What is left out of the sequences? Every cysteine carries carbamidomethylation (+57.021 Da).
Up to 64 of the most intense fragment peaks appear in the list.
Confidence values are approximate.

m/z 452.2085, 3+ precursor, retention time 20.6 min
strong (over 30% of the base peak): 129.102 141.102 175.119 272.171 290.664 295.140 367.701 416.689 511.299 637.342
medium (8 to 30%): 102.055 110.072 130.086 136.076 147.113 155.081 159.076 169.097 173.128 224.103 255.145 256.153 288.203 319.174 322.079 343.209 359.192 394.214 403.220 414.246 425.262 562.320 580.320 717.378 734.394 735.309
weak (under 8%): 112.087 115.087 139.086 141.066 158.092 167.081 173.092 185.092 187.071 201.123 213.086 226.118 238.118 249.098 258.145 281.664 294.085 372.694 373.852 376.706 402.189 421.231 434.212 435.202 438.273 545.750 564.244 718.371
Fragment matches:
m/z 175.119: y(1) +R
m/z 435.202: y(3) +EM
m/z 564.244: y(4) +E
m/z 201.123: b(2) +SL
m/z 158.092: y(1)-NH3
m/z 173.128: a(2)
m/z 102.055: imm(E)
m/z 112.087: imm(R-NH3)
Peptide: SLM(ox)NNSKEEMR - probable
Mods: oxidation on M3; Monoisotopic mass: 1353.6017 Da; Precursor mass error: +1.5 ppm; Explained intensity: 9%; Protein match: Proteasome adapter and scaffold protein ECM29 (ECPAS, Q5VYK3); Protein's organism: Homo sapiens; Order not shown by the fragments: S1-L2, M3-K7, E9-M10

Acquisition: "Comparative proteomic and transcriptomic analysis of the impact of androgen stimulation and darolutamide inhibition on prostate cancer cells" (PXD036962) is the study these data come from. Derived from Homo sapiens. The sample: strain: VCaP; material: prostate cancer cell line. Digestion enzyme: trypsin. Tandem mass spectra were obtained on Q Exactive Plus by means of HCD fragmentation.